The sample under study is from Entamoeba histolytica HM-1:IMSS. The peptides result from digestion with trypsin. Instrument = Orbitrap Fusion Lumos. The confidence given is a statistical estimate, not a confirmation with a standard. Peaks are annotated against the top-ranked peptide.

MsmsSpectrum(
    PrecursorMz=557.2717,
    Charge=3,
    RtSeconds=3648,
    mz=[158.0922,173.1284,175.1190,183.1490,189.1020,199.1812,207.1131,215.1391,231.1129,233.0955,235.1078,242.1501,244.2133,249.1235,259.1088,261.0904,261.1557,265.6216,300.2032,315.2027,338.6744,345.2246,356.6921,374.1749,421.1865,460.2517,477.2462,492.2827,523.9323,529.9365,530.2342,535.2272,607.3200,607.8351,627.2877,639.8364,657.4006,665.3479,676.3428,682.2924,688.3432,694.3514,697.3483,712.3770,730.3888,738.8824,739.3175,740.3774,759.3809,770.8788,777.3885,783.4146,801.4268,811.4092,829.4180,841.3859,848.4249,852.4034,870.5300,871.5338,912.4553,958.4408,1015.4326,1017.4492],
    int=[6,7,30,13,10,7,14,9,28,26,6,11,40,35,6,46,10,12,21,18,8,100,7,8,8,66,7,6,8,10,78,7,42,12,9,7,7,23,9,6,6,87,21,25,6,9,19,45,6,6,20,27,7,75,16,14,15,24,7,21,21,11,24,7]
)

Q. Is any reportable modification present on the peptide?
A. Yes. The peptide carries the following: oxidation on M8.

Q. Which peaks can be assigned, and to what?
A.
y1 +R 175.12
y3 +GI 345.22
y4 +D 460.25
y5 +F 607.32
y6 +S 694.35
y7 +M(ox) 841.39
y11++ 639.84
y12++ +D 697.35
y13++ +F 770.88
b7 829.42
y1-NH3 158.09
y6-H2O 676.34
y6-H2O++ 338.67
y7-CH4SO 777.39
y8-CH4SO 848.42
y11-CH4SO++ 607.84
y12-CH4SO++ 665.35
y12-H2O++ 688.34
y13-CH4SO++ 738.88
b2-H2O 259.11
b4-H2O 530.23
b4-H2O++ 265.62
b5-H2O 627.29
b6-H2O 740.38
b7-H2O 811.41
b8-CH4SO 912.46
b8-H2O 958.44
a2 249.12
a7 801.43
internal SF-CO 207.11
internal SF 235.11

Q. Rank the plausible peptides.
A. EFDRPLAM(ox)SFDGIR
Match confidence: 99%